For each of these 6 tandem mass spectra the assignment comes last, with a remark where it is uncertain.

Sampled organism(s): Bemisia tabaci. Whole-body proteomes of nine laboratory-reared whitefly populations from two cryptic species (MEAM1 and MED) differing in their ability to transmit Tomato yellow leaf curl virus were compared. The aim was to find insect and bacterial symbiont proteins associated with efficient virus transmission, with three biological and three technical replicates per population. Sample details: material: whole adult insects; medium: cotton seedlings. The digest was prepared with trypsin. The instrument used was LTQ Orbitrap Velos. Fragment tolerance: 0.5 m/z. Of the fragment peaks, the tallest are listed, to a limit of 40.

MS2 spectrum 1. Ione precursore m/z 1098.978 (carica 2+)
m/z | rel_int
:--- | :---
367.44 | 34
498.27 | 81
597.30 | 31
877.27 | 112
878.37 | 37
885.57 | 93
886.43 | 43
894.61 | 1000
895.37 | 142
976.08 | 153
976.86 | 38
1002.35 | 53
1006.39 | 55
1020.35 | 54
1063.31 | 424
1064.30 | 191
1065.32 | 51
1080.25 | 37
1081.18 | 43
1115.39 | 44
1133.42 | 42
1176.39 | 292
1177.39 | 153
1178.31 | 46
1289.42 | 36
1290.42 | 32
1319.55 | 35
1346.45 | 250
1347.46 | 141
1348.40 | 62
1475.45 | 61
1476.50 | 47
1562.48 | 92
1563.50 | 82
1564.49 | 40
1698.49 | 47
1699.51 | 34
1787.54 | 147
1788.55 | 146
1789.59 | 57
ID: ASSYPQSEGILGEC[+45.9877]MVMYGK with an M+1 precursor
Probability correct: 99%
Cleavages seen: 12 of 19
Protein: Endophilin-A (BEMITA_LOCUS7145, A0A9P0CA54)
Taxon: Bemisia tabaci
Measured neutral mass: 2195.941 Da (M+1 peak)
Labelled peaks:
498.27,y4
597.30,y5
877.27,y7
878.37,y7 M+1
885.57,y16-H2O++
894.61,y16++
976.08,y17++
1002.35,b10-H2O
1006.39,y8
1020.35,b10
1063.31,y9
1064.30,y9 M+1
1115.39,b11-H2O
1133.42,b11
1176.39,y10
1177.39,y10 M+1
1289.42,y11
1290.42,y11 M+1
1319.55,b13
1346.45,y12
1347.46,y12 M+1
1475.45,y13
1476.50,y13 M+1
1562.48,y14
1563.50,y14 M+1
1698.49,b16
1699.51,b16 M+1
1787.54,y16
1788.55,y16 M+1

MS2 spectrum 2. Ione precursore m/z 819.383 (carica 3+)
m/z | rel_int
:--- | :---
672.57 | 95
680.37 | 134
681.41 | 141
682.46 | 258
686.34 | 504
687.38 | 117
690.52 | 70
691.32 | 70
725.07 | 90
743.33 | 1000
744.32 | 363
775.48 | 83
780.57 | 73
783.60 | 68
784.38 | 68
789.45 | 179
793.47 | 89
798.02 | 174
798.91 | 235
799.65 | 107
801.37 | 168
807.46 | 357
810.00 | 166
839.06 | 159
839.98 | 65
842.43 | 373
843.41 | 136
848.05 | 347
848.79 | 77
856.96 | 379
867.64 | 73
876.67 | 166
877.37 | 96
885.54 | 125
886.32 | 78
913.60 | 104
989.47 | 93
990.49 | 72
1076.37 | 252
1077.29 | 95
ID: EKSDAEGNVQGTYSFVGPDGIER with an M+1 precursor
Probability correct: 60%
Measured neutral mass: 2455.127 Da (M+1 peak)
Labelled peaks:
681.41,b13-H2O++
686.34,y6
687.38,y6 M+1
743.33,y7
744.32,y7 M+1
807.46,b15++
842.43,y8
843.41,y8 M+1
848.05,b16-H2O++
856.96,b16++
885.54,b17++
989.47,y9
990.49,y9 M+1
1076.37,y10 or b21++

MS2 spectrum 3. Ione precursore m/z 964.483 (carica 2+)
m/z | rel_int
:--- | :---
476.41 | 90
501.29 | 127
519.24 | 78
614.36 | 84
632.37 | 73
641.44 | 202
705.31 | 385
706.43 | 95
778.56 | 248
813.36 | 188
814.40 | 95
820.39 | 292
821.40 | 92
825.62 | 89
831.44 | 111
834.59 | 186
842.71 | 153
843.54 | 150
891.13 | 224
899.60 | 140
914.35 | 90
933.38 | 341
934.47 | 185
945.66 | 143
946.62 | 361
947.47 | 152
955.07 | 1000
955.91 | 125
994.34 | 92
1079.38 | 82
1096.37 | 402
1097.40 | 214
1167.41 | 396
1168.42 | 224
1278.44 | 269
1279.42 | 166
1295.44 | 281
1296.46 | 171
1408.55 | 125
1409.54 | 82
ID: EIEFIQAYIDNDSNKK with an M+1 precursor
Probability correct: 98%
Cleavages seen: 10 of 15
Protein: 28S ribosomal protein S22, mitochondrial (BEMITA_LOCUS3825, A0A9P0A5I6)
Taxon: Bemisia tabaci
Measured neutral mass: 1926.951 Da (M+1 peak)
Labelled peaks:
476.41,y4
501.29,b4-H2O
519.24,b4
614.36,b5-H2O
632.37,b5
705.31,y6
706.43,y6 M+1
778.56,y13++
813.36,b7-H2O
820.39,y7
821.40,y7 M+1
831.44,b7
899.60,y15++
933.38,y8
934.47,y8 M+1
955.07,parent-H2O++
994.34,b8
1079.38,y9-NH3 or a9
1096.37,y9
1097.40,y9 M+1
1167.41,y10
1168.42,y10 M+1
1278.44,y11-NH3
1279.42,y11-NH3 M+1
1295.44,y11
1296.46,y11 M+1
1408.55,y12
1409.54,y12 M+1

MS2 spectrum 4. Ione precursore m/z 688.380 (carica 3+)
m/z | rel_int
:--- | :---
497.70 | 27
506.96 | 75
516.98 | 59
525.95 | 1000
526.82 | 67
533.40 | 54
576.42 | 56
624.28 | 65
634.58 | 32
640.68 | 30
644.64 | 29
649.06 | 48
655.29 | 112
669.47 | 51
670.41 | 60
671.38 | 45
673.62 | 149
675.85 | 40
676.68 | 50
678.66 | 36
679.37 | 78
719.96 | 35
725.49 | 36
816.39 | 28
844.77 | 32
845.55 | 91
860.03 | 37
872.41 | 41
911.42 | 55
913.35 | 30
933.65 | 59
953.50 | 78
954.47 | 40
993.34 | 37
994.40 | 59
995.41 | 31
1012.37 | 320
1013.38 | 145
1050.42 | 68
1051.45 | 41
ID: VPFSMLHVTPPMTPPAVLK with an M+1 precursor
Probability correct: 99%
Cleavages seen: 8 of 18
Protein: Sulfide:quinone oxidoreductase, mitochondrial (BEMITA_LOCUS12996, A0A9P0F984)
Taxon: Bemisia tabaci
Measured neutral mass: 2062.118 Da (M+1 peak)
Labelled peaks:
525.95,y10++
576.42,y11++
624.28,y6
655.29,y18+++
719.96,b13++
725.49,y7
816.39,y15++
860.03,y16++
911.42,b8
953.50,y9
954.47,y9 M+1
1012.37,b9
1013.38,b9 M+1
1050.42,y10
1051.45,y10 M+1

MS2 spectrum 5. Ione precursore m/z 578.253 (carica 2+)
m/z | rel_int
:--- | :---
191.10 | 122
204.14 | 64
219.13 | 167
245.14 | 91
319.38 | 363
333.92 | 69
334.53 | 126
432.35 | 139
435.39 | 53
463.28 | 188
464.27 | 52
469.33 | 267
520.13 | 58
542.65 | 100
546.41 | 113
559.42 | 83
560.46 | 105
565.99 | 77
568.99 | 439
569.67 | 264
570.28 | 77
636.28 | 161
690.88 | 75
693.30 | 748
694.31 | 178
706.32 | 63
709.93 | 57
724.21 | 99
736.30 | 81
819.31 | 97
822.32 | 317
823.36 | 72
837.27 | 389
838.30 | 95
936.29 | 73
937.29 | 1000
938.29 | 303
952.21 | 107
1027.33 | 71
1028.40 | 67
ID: AFDEGGM[+15.9949]IN[+0.9840]GK
Probability correct: 98%
Cleavages seen: 8 of 10
Protein: EF-hand domain-containing protein (BEMITA_LOCUS13021, A0A9P0FA61)
Taxon: Bemisia tabaci
Measured neutral mass: 1154.491 Da
Labelled peaks:
191.10,a2
204.14,y2
219.13,b2
319.38,y3
333.92,b3
432.35,y4
463.28,b4
464.27,b4 M+1
469.33,y9++
520.13,b5
542.65,y10++
568.99,parent-H2O++
636.28,y6
693.30,y7
694.31,y7 M+1
706.32,b7-H2O
724.21,b7
819.31,b8-H2O
822.32,y8
823.36,y8 M+1
837.27,b8
838.30,b8 M+1
937.29,y9
938.29,y9 M+1
952.21,b9

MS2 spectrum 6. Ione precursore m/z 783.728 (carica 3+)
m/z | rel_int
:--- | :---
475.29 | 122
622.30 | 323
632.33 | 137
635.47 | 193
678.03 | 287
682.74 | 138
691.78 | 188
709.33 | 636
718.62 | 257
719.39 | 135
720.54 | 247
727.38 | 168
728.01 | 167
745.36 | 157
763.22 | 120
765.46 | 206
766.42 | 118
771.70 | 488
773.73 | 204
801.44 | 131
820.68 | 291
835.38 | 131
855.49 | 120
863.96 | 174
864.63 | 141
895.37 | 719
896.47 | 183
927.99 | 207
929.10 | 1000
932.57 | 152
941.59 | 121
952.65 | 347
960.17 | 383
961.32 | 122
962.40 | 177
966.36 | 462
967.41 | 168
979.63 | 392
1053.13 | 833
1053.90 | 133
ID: NEFTPLGGPIKDIAWSFDNAR with an M+1 precursor
Probability correct: 99%
Cleavages seen: 9 of 20
Protein: Actin-interacting protein 1 (BEMITA_LOCUS7366, A0A9P0ABW5)
Taxon: Bemisia tabaci
Measured neutral mass: 2348.162 Da (M+1 peak)
Labelled peaks:
475.29,y4
622.30,y5
635.47,b12++
691.78,b13++
709.33,y6
718.62,y12++ or b14-H2O++
727.38,b14++
820.68,b15++
863.96,b16++
895.37,y7
896.47,y7 M+1
929.10,y17++
966.36,y8
967.41,y8 M+1
979.63,y18++
1053.13,y19++